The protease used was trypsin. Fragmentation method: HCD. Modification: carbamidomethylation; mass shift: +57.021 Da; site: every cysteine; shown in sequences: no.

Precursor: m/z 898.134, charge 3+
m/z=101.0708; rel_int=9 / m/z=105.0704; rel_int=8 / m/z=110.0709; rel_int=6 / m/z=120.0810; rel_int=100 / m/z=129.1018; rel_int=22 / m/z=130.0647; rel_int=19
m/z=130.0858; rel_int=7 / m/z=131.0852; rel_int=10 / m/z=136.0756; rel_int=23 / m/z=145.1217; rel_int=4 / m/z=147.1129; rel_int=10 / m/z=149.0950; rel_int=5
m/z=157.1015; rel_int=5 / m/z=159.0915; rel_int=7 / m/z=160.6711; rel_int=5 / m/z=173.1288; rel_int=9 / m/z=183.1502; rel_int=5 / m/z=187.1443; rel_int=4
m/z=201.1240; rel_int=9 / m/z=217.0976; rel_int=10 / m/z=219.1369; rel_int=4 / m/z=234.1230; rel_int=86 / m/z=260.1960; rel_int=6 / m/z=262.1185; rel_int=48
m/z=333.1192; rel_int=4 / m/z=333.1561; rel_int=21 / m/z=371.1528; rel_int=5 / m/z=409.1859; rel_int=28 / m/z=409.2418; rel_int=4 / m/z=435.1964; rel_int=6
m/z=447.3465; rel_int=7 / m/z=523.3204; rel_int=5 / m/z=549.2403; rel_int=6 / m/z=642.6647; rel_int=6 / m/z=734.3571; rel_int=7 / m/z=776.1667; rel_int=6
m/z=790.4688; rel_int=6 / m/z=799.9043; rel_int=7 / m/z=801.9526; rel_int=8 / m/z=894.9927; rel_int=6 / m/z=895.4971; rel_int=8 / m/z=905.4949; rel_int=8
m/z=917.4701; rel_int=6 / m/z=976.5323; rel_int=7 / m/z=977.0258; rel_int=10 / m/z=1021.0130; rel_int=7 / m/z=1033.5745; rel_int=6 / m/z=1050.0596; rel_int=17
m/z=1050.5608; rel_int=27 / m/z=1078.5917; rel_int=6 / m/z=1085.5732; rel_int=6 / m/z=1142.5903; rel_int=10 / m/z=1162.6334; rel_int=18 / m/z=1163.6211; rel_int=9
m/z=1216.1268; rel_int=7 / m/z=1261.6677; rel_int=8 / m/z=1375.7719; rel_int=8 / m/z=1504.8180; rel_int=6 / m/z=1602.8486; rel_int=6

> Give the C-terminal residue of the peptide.
Lysine (K).

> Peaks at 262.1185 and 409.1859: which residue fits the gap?
A gap of 147.0674 fits phenylalanine (F), residue mass 147.0684.

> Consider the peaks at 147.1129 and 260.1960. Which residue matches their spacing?
They sit 113.0831 apart, and that matches leucine or isoleucine (L/I) (residue mass 113.0841).

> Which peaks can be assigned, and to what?
imm F 120.0810, y1-H2O 129.1018, y1-NH3 130.0858, imm Y 136.0756, y1 147.1129, int SL-CO 173.1288, y3^2+ 187.1443, int SL 201.1240, a2 234.1230, y2 260.1960, b2 262.1185, int FNA 333.1561, b3 409.1859, y8 790.4688, y15^2+ 801.9526, y17^2+ 894.9927, y17^2+ M+1 895.4971, y9 905.4949, y18^2+ 976.5323, y18^2+ M+1 977.0258, y10 1033.5745, y19^2+ 1050.0596, y19^2+ M+1 1050.5608, y20^2+ 1085.5732, y21^2+ 1142.5903, y11 1162.6334, y22^2+ 1216.1268

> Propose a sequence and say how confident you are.
NFFNAFYSVVELVEKDGSVSSLLK 99%

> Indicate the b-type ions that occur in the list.
b2 and b3.

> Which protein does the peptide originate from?
Ubiquitin thioesterase OTUB2 (OTUB2, Q96DC9), residues 97 to 120.

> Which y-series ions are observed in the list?
y1, y2, y3, y8, y9, y10, y11, y15, y17, y18, y19, y20, y21 and y22.